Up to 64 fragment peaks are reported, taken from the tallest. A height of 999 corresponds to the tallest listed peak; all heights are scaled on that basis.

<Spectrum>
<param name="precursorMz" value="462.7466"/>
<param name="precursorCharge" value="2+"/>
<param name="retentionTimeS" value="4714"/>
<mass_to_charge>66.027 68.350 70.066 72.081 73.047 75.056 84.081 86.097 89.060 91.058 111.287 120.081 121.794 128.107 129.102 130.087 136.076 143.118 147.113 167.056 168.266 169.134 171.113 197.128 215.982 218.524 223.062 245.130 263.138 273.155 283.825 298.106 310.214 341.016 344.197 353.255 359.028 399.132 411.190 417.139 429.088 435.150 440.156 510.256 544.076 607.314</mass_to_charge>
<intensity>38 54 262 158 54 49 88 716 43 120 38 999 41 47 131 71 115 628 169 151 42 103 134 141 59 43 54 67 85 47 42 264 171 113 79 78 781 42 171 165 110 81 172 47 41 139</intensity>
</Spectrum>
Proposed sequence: GIFPVLC[Trioxidation]K (confidence 0.90)
Modified residues: trioxidation on C7
Monoisotopic mass: 923.4786 Da
Backbone bonds with an ion: 6 of 7
Source protein: Pyruvate kinase PKM (PKM, P14618)
Protein positions: 468-475
Organism: Homo sapiens
Stretches of unproven order: G1-I2
Identified fragments: P immonium (70.066), V immonium (72.081), K-17 immonium (84.081), L/I immonium (86.097), F immonium (120.081), y1-18 (129.102), y1-17 (130.087), a2 (143.118), y1 (147.113), int(PV-28) (169.134), b2 (171.113), int(PV) (197.128), int(FP) (245.130), y2 (298.106), int(PVL) (310.214), int(FPV) (344.197), y3 (411.190), y4 (510.256), y5 (607.314)

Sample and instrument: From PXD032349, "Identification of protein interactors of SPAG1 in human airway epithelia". Sampled organism(s): Homo sapiens. Digestion enzyme: trypsin. MS/MS on Q Exactive HF, fragmentation by HCD.